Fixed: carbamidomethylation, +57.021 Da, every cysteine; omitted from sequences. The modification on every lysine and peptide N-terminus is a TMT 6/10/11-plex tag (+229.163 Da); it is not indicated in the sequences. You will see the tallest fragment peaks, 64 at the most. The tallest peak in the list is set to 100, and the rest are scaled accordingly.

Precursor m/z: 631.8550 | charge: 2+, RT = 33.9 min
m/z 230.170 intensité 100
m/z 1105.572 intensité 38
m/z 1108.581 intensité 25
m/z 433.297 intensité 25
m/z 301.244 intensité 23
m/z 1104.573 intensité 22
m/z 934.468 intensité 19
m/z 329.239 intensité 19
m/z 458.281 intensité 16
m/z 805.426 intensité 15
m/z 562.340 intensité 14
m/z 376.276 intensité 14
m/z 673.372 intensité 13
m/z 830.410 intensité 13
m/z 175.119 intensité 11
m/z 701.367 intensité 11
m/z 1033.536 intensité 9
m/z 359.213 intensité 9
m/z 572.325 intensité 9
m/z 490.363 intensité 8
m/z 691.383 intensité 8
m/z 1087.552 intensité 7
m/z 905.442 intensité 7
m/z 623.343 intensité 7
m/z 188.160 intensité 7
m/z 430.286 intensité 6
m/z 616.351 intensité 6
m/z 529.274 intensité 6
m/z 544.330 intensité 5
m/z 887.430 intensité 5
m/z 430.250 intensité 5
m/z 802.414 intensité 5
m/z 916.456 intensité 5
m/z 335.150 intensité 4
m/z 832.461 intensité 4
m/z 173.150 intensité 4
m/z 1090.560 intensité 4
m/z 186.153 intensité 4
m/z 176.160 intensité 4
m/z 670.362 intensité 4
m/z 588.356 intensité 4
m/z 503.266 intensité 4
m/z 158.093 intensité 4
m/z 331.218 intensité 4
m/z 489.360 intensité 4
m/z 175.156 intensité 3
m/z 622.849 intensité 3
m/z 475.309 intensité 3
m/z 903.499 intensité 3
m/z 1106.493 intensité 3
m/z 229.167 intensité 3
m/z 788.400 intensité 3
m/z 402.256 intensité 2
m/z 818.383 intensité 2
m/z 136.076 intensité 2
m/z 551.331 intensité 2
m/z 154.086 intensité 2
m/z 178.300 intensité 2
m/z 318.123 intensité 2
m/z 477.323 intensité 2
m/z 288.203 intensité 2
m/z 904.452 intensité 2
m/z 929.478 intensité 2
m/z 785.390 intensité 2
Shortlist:
1. VENEEGK	0.99
Molecular formula: C48[13C]8H93N11[15N]2O19 | Mass error: +2.7 ppm | Backbone bonds with an ion: 6 of 6 | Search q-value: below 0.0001 | Protein's organism: Mus musculus | Neutral mass: 1261.695 Da | Order taken from the database: none
Peak labels: 230.170: tag ion | 301.244: a1 | 329.239: b1 | 376.276: y1 | 430.286: a2 | 433.297: y2 | 458.281: b2 | 544.330: a3 | 562.340: y3 | 572.325: b3 | 622.849: parent-H2O++ | 623.343: parent-NH3++ | 673.372: y4-H2O | 691.383: y4 | 701.367: b4 | 788.400: y5-NH3 | 802.414: a5 | 805.426: y5 | 830.410: b5 | 887.430: b6 | 916.456: y6-H2O | 934.468: y6
Probable second peptide in the scan: SEGLPSECR, charge 2, m/z 632.32; its peaks: 175.119: y1 | 335.150: y2 | 503.266: b3 | 616.351: b4 | 818.383: y7 | 929.478: b7

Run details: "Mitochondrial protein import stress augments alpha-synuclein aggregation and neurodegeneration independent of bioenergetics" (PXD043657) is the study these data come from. Derived from Mus musculus. enzyme=trypsin. The mass spectrometer used for acquisition was Orbitrap Fusion Lumos.